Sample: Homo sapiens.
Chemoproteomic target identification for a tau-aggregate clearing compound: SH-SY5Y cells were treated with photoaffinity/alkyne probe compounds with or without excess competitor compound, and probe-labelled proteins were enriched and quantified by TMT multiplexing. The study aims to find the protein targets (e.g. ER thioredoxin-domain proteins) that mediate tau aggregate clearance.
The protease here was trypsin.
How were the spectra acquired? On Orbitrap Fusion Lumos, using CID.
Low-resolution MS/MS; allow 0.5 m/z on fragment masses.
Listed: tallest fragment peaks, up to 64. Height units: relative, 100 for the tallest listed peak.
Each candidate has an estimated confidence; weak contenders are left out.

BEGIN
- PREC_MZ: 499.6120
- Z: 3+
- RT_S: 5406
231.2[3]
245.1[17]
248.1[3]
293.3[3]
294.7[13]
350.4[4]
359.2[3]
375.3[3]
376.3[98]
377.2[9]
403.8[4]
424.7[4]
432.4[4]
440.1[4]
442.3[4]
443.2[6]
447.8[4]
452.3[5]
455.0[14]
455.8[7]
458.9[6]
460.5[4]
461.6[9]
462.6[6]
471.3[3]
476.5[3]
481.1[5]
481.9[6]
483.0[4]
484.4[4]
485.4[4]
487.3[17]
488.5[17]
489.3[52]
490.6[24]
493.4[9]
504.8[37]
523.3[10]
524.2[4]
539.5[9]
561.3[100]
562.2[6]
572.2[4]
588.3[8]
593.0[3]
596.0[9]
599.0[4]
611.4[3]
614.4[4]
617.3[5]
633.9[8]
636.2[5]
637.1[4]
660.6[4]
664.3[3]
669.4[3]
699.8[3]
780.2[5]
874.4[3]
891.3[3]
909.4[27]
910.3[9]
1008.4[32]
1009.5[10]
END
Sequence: MVVESAYEVIK(tmt)
Estimated probability: 0.99
Modifications: a TMT 6/10/11-plex tag on K11
Calculated monoisotopic mass: 1495.8159 Da
Cleavages seen: 6 of 10
Protein's organism: Homo sapiens
Precursor neutral mass: 1495.814 Da
Assigned peaks:
231.2 → b2
245.1 → y2++
294.7 → y3++
376.3 → y1
377.2 → y1 iso1
455.0 → b8++
489.3 → y2
504.8 → b9++
561.3 → b10++
588.3 → y3
617.3 → b6
633.9 → y9++
780.2 → b7
891.3 → b8-H2O
909.4 → b8
910.3 → b8 iso1
1008.4 → b9
1009.5 → b9 iso1